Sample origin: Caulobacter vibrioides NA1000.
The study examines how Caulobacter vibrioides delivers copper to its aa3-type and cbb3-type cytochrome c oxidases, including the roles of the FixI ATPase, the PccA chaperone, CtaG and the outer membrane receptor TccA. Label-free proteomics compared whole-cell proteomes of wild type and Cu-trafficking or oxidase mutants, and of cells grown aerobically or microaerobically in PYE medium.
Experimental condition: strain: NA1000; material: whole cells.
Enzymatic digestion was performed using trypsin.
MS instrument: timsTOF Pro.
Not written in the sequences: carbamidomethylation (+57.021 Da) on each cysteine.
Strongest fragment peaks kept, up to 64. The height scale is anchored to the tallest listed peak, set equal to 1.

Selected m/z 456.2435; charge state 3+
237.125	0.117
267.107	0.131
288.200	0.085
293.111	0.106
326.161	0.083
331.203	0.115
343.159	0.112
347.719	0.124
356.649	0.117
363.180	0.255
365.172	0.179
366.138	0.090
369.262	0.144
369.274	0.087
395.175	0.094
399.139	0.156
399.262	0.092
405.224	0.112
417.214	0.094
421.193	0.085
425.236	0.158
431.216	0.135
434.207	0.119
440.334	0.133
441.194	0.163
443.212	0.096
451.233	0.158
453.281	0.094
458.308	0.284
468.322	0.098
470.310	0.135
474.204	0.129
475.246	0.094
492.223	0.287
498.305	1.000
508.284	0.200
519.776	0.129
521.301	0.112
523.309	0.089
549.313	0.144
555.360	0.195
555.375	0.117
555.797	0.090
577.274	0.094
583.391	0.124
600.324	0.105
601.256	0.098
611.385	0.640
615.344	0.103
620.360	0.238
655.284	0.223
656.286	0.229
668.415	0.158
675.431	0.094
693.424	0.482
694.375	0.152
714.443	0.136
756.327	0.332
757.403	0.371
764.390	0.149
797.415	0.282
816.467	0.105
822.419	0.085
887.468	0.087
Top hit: RLVEITYEGMR (confidence 0.99)
Elemental formula: C59H99N17O18S; Bond coverage: 6 of 10; From protein: Methionine aminopeptidase (map, A0A0H3C9X3); Protein positions: 137-147; Measured neutral mass: 1365.709 Da; Residues the ladder does not order: R1-V3, G9-R11
Assigned peaks: y3 at 363.180, y4 at 492.223, y5 at 655.284, y6 at 756.327, b3 at 369.262, b4 at 498.305, b5 at 611.385, b6-H2O^2 at 347.719, a4 at 470.310, a5 at 583.391